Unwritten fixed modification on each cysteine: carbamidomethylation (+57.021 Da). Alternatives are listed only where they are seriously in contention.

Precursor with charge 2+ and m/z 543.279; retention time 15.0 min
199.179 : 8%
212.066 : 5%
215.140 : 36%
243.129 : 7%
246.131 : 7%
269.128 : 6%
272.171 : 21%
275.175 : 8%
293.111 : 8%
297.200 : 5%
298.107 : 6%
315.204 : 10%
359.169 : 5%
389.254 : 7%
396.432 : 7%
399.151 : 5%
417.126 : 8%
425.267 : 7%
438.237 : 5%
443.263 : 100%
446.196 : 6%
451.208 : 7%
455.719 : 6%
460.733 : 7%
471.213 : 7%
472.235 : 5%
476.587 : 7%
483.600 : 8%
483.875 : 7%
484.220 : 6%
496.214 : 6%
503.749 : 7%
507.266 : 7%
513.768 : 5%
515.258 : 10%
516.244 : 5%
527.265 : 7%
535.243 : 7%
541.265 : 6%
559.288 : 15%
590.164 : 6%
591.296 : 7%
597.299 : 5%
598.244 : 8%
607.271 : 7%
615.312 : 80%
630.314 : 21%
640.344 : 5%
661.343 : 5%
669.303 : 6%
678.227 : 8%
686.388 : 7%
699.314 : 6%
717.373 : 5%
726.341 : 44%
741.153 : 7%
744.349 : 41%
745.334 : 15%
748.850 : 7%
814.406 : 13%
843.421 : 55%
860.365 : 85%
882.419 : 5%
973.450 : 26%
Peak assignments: 275.175 = y2; 443.263 = y4; 615.312 = y6; 744.349 = y7; 843.421 = y8; 541.265 = y5-NH3; 597.299 = y6-H2O; 726.341 = y7-H2O; 215.140 = a2; 399.151 = int EGDP
Candidate: ELVEGDPAQK [99%]
PTMs: none | Molecular formula: C46H76N12O18 | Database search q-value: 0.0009 | Protein match: Thiamine-binding periplasmic protein (thiB, Q57BC4) | Location: 148-157 | Neutral mass: 1084.543 Da
Apparently also in the isolation window: ILDDGEEPAK (2+), giving 315.204 = y3; 630.314 = y6; 745.334 = y7; 860.365 = y8; 973.450 = y9

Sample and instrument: The sample comes from Brucella abortus. Experimental condition: material: cell lysate; extract: Strep-tag affinity pull-down of MpcA (MagStrep XT beads). The digest was prepared with trypsin. Data acquired on timsTOF Pro.